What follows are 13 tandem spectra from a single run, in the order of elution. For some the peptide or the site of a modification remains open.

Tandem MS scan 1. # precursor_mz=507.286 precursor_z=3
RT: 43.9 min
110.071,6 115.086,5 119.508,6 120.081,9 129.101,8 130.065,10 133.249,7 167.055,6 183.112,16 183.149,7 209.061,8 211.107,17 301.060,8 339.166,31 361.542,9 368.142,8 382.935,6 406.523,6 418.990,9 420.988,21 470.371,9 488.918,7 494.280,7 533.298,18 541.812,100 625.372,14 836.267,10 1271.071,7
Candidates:
1. [Gln->pyro-Glu]-QVQVPGFRPGKAPR	0.90
Formula: C69H110N22O17
Calculated monoisotopic mass: 1518.8419 Da
Bonds covered: 4 of 13
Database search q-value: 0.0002
Order not fixed by the main ion series: Q1-V2, P5-R8, P9-R14
Matched peaks: 625.372 = y6, 541.812 = y10 2+, 211.107 = b2, 339.166 = b3, 533.298 = y10-NH3 2+, 183.112 = a2, 120.081 = imm(F)

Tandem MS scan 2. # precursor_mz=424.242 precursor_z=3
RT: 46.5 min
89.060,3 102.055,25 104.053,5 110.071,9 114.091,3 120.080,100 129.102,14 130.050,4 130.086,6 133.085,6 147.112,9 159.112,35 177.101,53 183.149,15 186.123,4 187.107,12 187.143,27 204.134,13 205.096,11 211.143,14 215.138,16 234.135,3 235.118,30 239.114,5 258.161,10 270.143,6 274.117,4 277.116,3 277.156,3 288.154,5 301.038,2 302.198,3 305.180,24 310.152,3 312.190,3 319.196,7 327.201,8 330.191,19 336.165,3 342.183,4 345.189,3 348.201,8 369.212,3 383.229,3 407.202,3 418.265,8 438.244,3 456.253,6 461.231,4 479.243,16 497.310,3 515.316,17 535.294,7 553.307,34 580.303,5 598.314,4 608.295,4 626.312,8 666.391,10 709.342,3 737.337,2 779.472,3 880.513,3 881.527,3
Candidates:
1. GFSVTIIPHTAK	0.99
Formula: C59H95N15O16
Calculated monoisotopic mass: 1269.7081 Da
Bonds covered: 9 of 11
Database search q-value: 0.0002
Order not fixed by the main ion series: G1-F2, T10-A11
Matched peaks: 147.112 = y1, 319.196 = y3, 456.253 = y4, 553.307 = y5, 277.156 = y5 2+, 666.391 = y6, 779.472 = y7, 880.513 = y8, 327.201 = y9 3+, 205.096 = b2, 129.102 = y1-H2O, 130.086 = y1-NH3, 438.244 = y4-H2O, 535.294 = y5-H2O, 274.117 = b3-H2O, 177.101 = a2, 270.143 = int. SVT-H2O, 288.154 = int. SVT, 310.152 = int. HTA, 336.165 = int. PHT, 407.202 = int. PHTA, 110.071 = imm(H), 120.080 = imm(F)
Further peaks fit a co-eluting peptide: HPIMFEPLTGK, 3+, precursor 423.89. Ions: 204.134 = y2, 235.118 = b2, 305.180 = y3, 348.201 = b3, 418.265 = y4, 479.243 = b4, 515.316 = y5, 626.312 = b5

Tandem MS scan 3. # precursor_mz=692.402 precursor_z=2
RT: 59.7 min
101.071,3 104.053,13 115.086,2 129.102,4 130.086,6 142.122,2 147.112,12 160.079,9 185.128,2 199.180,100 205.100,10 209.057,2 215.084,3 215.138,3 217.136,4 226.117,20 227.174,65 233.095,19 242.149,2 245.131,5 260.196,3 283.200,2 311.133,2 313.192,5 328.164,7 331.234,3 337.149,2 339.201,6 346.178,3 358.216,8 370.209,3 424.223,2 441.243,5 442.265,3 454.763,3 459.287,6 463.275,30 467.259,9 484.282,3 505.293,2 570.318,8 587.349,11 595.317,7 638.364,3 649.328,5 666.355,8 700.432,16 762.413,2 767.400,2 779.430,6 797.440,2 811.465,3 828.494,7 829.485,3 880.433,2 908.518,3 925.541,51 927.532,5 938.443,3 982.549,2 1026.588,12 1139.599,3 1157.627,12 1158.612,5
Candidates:
1. LIMTPQLQQAIK	0.99
Formula: C62H110N16O17S
Calculated monoisotopic mass: 1382.7956 Da
Bonds covered: 10 of 11
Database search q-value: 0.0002
Order not fixed by the main ion series: none
Matched peaks: 147.112 = y1, 260.196 = y2, 331.234 = y3, 459.287 = y4, 587.349 = y5, 700.432 = y6, 828.494 = y7, 925.541 = y8, 463.275 = y8 2+, 1026.588 = y9, 1157.627 = y10, 227.174 = b2, 358.216 = b3, 129.102 = y1-H2O, 130.086 = y1-NH3, 442.265 = y4-NH3, 570.318 = y5-NH3, 811.465 = y7-NH3, 908.518 = y8-NH3, 454.763 = y8-NH3 2+, 666.355 = b6-H2O, 199.180 = a2, 185.128 = int. AI, 205.100 = int. MT-CO, 215.084 = int. MT-H2O, 217.136 = int. IM-CO, 226.117 = int. PQ, 233.095 = int. MT, 242.149 = int. QL, 245.131 = int. IM, 339.201 = int. PQL, 346.178 = int. IMT, 370.209 = int. QLQ, 441.243 = int. LQQA, 467.259 = int. PQLQ, 595.317 = int. PQLQQ, 101.071 = imm(Q), 104.053 = imm(M)

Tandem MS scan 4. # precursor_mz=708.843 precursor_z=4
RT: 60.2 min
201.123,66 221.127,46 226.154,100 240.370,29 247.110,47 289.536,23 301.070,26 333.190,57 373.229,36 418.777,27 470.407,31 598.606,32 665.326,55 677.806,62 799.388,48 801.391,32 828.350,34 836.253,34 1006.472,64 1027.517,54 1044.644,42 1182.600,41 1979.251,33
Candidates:
1. TVTFM[Oxidation]PKPIFGDNGSGMHTHQSIWK	0.55
2. TVTFMPKPIFGDNGSGM[Oxidation]HTHQSIWK	0.05
These differ only in where the modification sits.
Matched peaks (first sequence): 333.190 = y2, 1006.472 = y18 2+, 201.123 = b2

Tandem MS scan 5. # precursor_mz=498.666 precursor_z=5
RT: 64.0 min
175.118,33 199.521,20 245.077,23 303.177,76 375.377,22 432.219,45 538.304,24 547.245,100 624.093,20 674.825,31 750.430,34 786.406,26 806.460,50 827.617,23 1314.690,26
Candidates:
1. LKLDFHPHRPLLSGMSLDEQR	0.90
Formula: C110H177N33O31S
Calculated monoisotopic mass: 2488.3009 Da
Bonds covered: 5 of 20
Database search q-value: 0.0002
Order not fixed by the main ion series: L1-G14, M15-L17
Matched peaks: 175.118 = y1, 303.177 = y2, 432.219 = y3, 547.245 = y4, 806.460 = b14 2+, 245.077 = int. DE

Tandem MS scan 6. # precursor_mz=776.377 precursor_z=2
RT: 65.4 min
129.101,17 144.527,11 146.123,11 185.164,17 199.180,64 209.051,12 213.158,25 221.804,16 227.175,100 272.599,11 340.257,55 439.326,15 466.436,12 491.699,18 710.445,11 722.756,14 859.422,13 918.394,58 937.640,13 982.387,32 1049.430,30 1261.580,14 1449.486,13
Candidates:
1. LILVMPESMSM[Oxidation]ER	0.45
2. LILVMPESM[Oxidation]SMER	0.45
These differ only in where the modification sits.
Matched peaks (first sequence): 982.387 = y8, 491.699 = y8 2+, 227.175 = b2, 340.257 = b3, 439.326 = b4, 918.394 = y8-CH4SO, 1049.430 = y9-CH4SO, 1261.580 = y11-CH4SO, 199.180 = a2, 185.164 = int. LV-CO, 213.158 = int. LV

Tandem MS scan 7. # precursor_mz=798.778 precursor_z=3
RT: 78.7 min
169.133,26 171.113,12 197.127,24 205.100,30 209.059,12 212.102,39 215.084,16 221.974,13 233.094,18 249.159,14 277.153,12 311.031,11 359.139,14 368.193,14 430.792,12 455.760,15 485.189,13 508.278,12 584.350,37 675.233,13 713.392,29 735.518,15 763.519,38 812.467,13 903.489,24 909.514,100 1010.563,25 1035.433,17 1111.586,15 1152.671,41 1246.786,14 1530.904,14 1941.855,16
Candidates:
1. VALLRPIPYEMTTPVEGPVGVR	0.90
Formula: C109H180N28O30S
Calculated monoisotopic mass: 2393.3141 Da
Bonds covered: 9 of 21
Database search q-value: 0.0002
Order not fixed by the main ion series: V1-A2, L3-I7, Y9-E10, M11-T12, G17-R22
Matched peaks: 584.350 = y6, 713.392 = y7, 812.467 = y8, 909.514 = y9, 1010.563 = y10, 171.113 = b2, 763.519 = b7, 430.792 = b8 2+, 1152.671 = b10, 735.518 = a7, 169.133 = int. PV-CO, 197.127 = int. PV, 205.100 = int. MT-CO, 215.084 = int. MT-H2O, 233.094 = int. MT

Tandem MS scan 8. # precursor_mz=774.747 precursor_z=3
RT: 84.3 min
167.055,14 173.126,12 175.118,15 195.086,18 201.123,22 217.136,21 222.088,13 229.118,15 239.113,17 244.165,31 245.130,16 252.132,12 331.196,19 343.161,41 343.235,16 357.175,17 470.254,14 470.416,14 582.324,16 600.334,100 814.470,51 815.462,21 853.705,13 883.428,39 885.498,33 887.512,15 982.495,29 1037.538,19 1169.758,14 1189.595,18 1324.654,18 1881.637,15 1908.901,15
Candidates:
1. TGEPTHFIVGGLDLATLPTASPK	0.90
Formula: C105H168N26O33
Calculated monoisotopic mass: 2321.2267 Da
Bonds covered: 8 of 22
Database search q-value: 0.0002
Order not fixed by the main ion series: T1-I8, G10-D13, T16-L17, P18-A20, P22-K23
Matched peaks: 244.165 = y2, 331.196 = y3, 600.334 = y6, 814.470 = y8, 885.498 = y9, 883.428 = b8, 982.495 = b9, 1324.654 = b13, 582.324 = y6-H2O, 201.123 = int. LD-CO, 229.118 = int. LD, 239.113 = int. TH, 343.161 = int. GGLD, 357.175 = int. PTAS

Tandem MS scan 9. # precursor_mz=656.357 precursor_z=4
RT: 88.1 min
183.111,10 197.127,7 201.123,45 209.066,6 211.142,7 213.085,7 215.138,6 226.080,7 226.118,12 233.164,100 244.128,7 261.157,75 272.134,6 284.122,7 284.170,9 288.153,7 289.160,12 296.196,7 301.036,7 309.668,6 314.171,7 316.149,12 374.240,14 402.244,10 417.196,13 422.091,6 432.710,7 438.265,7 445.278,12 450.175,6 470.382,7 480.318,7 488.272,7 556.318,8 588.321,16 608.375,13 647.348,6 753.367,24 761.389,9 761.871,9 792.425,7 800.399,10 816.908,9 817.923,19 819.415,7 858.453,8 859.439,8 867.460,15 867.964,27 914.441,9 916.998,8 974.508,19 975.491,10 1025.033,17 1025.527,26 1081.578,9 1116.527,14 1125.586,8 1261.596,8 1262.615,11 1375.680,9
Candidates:
1. LFISLTDVVINDKDRSDFVAINK	0.90
Formula: C118H192N30O37
Calculated monoisotopic mass: 2621.4065 Da
Bonds covered: 10 of 22
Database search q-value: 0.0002
Order not fixed by the main ion series: L1-F2, N11-V19, A20-K23
Matched peaks: 445.278 = y4, 761.389 = y13 2+, 817.923 = y14 2+, 867.460 = y15 2+, 916.998 = y16 2+, 974.508 = y17 2+, 1025.033 = y18 2+, 1081.578 = y19 2+, 261.157 = b2, 374.240 = b3, 244.128 = y2-NH3, 858.453 = y15-H2O 2+, 233.164 = a2, 314.171 = int. DVV, 316.149 = int. TDV, 417.196 = int. SLTD, 867.964 = y15 2+ isotope, 1025.527 = y18 2+ isotope

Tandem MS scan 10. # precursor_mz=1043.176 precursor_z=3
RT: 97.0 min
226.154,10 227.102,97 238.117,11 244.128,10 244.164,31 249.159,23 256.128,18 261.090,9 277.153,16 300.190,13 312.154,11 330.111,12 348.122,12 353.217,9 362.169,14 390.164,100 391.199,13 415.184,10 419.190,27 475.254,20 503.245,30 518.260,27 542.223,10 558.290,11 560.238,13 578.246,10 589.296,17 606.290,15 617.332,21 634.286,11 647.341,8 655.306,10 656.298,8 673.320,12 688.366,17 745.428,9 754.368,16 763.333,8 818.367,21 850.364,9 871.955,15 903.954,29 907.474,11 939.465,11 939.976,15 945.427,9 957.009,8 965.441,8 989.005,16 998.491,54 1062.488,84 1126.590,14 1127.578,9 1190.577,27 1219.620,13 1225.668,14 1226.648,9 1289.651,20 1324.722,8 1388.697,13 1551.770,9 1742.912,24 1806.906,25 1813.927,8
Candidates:
1. STPEYIMESIVAPSAYVVKPFPDNTM[Oxidation]PK	0.99
Formula: C142H219N31O44S2
Calculated monoisotopic mass: 3126.5294 Da
Bonds covered: 15 of 27
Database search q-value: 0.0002
Order not fixed by the main ion series: S1-E4, I6-I10, P13-A15, P22-D23, N24-T25, P27-K28
Matched peaks: 244.164 = y2, 391.199 = y3, 606.290 = y5, 818.367 = y7, 965.441 = y8, 1062.488 = y9, 1190.577 = y10, 1289.651 = y11, 1388.697 = y12, 1551.770 = y13, 1806.906 = y16, 903.954 = y16 2+, 939.465 = y17 2+, 989.005 = y18 2+, 415.184 = b4, 578.246 = b5, 226.154 = y2-H2O, 238.117 = y4-NH3 2+, 754.368 = y7-CH4SO, 998.491 = y9-CH4SO, 1126.590 = y10-CH4SO, 1324.722 = y12-CH4SO, 1742.912 = y16-CH4SO, 871.955 = y16-CH4SO 2+, 907.474 = y17-CH4SO 2+, 957.009 = y18-CH4SO 2+, 560.238 = b5-H2O, 673.320 = b6-H2O, 256.128 = int. APS, 300.190 = int. SIV, 330.111 = int. MES-H2O, 348.122 = int. MES, 390.164 = int. PEY, 419.190 = int. PSAY, 503.245 = int. PEYI, 518.260 = int. PSAYV, 634.286 = int. PEYIM, 763.333 = int. PEYIME

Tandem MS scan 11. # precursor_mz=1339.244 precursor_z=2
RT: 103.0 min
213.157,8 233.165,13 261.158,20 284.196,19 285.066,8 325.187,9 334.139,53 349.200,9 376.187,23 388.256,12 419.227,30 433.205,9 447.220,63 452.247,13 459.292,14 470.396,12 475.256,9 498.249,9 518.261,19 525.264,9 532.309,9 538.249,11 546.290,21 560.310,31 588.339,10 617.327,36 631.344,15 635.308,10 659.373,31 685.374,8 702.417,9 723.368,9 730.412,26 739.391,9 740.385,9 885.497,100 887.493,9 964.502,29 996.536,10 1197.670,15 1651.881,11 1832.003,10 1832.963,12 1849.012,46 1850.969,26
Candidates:
1. ADFIIVAVPTPINEALQPDLTALQK	0.90
Formula: C123H201N29O37
Calculated monoisotopic mass: 2676.4738 Da
Bonds covered: 10 of 24
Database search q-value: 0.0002
Order not fixed by the main ion series: A1-F3, P9-E14, A15-Q17, P18-T21, L23-K25
Matched peaks: 388.256 = y3, 459.292 = y4, 885.497 = y8, 1197.670 = y11, 1849.012 = y17, 334.139 = b3, 447.220 = b4, 560.310 = b5, 659.373 = b6, 730.412 = b7, 996.536 = y9-NH3, 1832.003 = y17-NH3, 419.227 = a4, 532.309 = a5, 702.417 = a7, 233.165 = int. FI-CO, 261.158 = int. FI, 284.196 = int. IVA, 325.187 = int. PIN, 376.187 = int. DFI, 525.264 = int. PINEA

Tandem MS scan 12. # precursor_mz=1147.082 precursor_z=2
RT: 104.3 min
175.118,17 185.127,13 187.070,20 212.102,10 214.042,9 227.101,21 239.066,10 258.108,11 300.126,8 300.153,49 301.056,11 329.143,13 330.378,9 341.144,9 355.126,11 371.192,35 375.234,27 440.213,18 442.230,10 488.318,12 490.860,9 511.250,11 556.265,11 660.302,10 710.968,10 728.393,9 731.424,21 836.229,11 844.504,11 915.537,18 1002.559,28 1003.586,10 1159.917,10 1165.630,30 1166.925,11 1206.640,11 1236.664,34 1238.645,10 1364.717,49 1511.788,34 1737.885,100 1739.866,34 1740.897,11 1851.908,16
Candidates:
1. DALAANPEFGAAYSALGWISLR	0.99
Formula: C105H157N27O31
Calculated monoisotopic mass: 2292.1539 Da
Bonds covered: 16 of 21
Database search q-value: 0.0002
Order not fixed by the main ion series: D1-A2, P7-E8, G10-A11, G17-W18, S20-L21
Matched peaks: 175.118 = y1, 375.234 = y3, 488.318 = y4, 731.424 = y6, 844.504 = y7, 915.537 = y8, 1002.559 = y9, 1165.630 = y10, 1236.664 = y11, 1364.717 = y13, 1511.788 = y14, 1737.885 = y16, 1851.908 = y17, 187.070 = b2, 300.153 = b3, 371.192 = b4, 442.230 = b5, 556.265 = b6, 185.127 = int. AL, 212.102 = int. NP, 227.101 = int. PE, 341.144 = int. NPE

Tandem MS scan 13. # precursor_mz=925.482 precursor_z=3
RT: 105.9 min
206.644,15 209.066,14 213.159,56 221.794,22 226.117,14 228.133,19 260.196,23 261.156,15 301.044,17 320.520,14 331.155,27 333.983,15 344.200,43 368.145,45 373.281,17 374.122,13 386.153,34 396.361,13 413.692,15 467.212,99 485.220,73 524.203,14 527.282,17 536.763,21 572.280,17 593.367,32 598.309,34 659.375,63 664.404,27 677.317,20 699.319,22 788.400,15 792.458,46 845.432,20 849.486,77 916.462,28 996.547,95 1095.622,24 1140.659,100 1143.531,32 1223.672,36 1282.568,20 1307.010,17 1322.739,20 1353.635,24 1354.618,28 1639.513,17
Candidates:
1. VLMLTSYTDEEAVVGAVFGGAAGYLLK	0.99
Formula: C127H200N28O39S
Calculated monoisotopic mass: 2773.4248 Da
Bonds covered: 14 of 26
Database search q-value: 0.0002
Order not fixed by the main ion series: V1-L2, L4-E11, G15-A16, G20-A21, G23-Y24, L26-K27
Matched peaks: 260.196 = y2, 373.281 = y3, 593.367 = y5, 664.404 = y6, 792.458 = y8, 849.486 = y9, 996.547 = y10, 1095.622 = y11, 1223.672 = y13, 1322.739 = y14, 213.159 = b2, 344.200 = b3, 1282.568 = b11, 1353.635 = b12, 228.133 = int. VGA, 374.122 = int. DEE

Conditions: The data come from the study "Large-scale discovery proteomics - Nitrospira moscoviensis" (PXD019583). The specimen is from Nitrospira moscoviensis. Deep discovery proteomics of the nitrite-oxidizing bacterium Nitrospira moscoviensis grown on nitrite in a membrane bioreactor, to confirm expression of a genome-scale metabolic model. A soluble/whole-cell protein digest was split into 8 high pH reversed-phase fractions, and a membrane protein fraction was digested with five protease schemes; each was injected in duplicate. Sample details: run type: fraction series; strain: M-1; genome: NZ_CP011801.1; material: cells; medium: NOB mineral salts medium with nitrite; setting: membrane bioreactor, steady state; extract: soluble protein fraction, high pH reversed-phase fractionated; fraction: high pH fraction 7. For digestion, trypsin was used. The instrument in this experiment was Q Exactive.